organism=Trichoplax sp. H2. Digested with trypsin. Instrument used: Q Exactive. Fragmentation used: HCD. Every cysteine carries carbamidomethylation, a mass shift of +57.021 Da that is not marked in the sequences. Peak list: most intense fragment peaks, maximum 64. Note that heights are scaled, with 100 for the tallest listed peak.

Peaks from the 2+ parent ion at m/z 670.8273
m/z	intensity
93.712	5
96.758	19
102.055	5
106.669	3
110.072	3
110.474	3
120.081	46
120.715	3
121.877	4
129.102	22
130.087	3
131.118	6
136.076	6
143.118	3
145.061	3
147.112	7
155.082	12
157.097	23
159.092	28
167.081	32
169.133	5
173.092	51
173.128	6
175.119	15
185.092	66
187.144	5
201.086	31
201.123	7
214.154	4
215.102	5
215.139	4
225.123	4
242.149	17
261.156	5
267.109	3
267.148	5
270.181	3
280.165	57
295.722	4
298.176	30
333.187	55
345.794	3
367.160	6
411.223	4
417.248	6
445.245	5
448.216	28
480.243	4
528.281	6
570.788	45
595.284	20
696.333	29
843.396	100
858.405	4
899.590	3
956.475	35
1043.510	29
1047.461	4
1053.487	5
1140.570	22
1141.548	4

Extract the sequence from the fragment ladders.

Precursor at m/z 670.8273 and 2+, hence neutral mass 1339.640 Da.

In the y series, reading runs from the C-terminus and begins at water plus a proton (19.018):
y1 175.119: +156.101 = R
y3 333.187: +158.068 = maybe A + S, or G + T; order not shown
y4 448.216: +115.029 = maybe D
y5 595.284: +147.068 = F
y6 696.333: +101.049 = T
y7 843.396: +147.063 = F
y8 956.475: +113.079 = L/I
y9 1043.510: +87.035 = S
y10 1140.570: +97.060 = P
Last y ion to whole peptide (MH+): 200.08 = maybe A + E; order not shown

These singly charged ions give only part of the sequence: <200.08>PSLFTF<115.029><158.068>R. Read L as L or I.

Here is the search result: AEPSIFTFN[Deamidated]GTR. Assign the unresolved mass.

200.08 = AE (calculated 200.080)
115.029 = N[Deamidated] (calculated 115.027)
158.068 = GT (calculated 158.069)
Peptide mass: 1339.641 Da (calculated).

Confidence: 0.99
Assigned peaks: 843.396: y7 | 185.092: PS internal | 280.165: PSI-H2O internal | 333.187: y3 | 173.092: a2 | 120.081: immonium F | 570.788: y10^2 | 956.475: y8 | 167.081: PS-H2O internal | 201.086: b2 | 298.176: PSI internal | 696.333: y6 | 1043.510: y9 | 448.216: y4 | 157.097: PS-CO internal | 1140.570: y10 | 595.284: y5 | 175.119: y1 | 201.123: SI internal | 173.128: SI-CO internal | 367.160: b4-H2O | 445.245: PSIF internal | 102.055: immonium E | 1047.461: b10-H2O | 480.243: b5-H2O